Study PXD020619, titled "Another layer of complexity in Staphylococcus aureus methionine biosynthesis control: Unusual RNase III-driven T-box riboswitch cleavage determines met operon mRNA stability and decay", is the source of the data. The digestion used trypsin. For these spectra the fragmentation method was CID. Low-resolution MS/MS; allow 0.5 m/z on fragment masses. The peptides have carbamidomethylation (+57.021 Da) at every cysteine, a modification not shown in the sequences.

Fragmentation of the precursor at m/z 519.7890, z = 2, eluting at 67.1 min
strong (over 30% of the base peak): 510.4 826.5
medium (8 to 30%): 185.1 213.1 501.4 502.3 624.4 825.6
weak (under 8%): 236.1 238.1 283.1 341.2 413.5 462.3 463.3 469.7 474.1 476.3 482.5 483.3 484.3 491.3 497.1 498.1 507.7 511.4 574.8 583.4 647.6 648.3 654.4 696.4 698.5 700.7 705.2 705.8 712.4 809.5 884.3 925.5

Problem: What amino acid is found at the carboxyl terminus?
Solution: It is lysine (K).

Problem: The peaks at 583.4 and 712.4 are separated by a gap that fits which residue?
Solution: Taking the difference yields 129.0, in agreement with glutamate (E), residue mass 129.0.

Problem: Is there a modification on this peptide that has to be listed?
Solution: The answer is yes: a heavy SILAC label on K8.

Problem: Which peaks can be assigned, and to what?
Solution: 341.2 [y2 +WK[+8.0142]], 583.4 [y4 +EI], 712.4 [y5 +E], 826.5 [y6 +N], 925.5 [y7 +V], 213.1 [b2 +LV], 698.5 [b6], 884.3 [b7 +W], 809.5 [y6-NH3], 185.1 [a2], 510.4 [prec-H2O++]

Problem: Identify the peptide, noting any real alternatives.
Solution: LVNEEIWK[+8.0142] [99%]

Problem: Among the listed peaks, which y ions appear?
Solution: y2, y4, y5, y6 and y7.

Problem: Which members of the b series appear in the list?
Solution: b2, b6 and b7.